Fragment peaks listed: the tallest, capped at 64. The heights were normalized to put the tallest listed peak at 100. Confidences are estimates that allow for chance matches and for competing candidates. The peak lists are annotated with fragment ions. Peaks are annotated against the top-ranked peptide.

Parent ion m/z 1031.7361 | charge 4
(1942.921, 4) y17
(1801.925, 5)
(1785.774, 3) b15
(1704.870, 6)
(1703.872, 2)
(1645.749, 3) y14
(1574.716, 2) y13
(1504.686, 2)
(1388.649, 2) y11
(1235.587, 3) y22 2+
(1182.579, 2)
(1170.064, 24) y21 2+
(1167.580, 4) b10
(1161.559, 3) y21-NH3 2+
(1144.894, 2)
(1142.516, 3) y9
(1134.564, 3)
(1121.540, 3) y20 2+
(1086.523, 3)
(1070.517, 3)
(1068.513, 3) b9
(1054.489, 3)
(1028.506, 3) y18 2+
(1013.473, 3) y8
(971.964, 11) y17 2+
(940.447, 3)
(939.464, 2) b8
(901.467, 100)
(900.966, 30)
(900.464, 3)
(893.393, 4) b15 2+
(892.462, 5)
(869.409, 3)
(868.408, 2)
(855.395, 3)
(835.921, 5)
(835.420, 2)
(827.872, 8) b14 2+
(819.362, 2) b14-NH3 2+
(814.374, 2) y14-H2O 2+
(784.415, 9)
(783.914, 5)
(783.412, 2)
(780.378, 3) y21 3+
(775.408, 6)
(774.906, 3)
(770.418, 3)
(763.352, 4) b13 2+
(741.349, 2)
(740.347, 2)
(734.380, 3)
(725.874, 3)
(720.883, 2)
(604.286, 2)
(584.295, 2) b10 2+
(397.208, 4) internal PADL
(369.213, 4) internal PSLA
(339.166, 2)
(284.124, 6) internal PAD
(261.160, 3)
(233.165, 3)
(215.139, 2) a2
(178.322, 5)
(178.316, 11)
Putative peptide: LEKSHC[Carbamidomethyl]IAEVENDEMPADLPSLAADFVESKDVC[Carbamidomethyl]KNY 0.90
Modified residues: carbamidomethylation on C6 and carbamidomethylation on C33
Molecular formula: C176H275N45O63S3
Monoisotopic mass: 4122.8860 Da
Matched intensity: 31%
Backbone bonds with an ion: 14 of 35
Protein match: Albumin (ALB, P02768)
Location: 308-343
Organism: Homo sapiens
Precursor neutral mass: 4122.915 Da

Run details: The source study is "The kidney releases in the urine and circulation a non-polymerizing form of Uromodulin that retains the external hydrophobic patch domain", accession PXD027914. The sample material stems from Homo sapiens. Sample details: method: Orbitrap Fusion Lumos, chymotrypsin digest, EThcD. Protein digestion was performed with chymotrypsin. The data were collected using HCD fragmentation.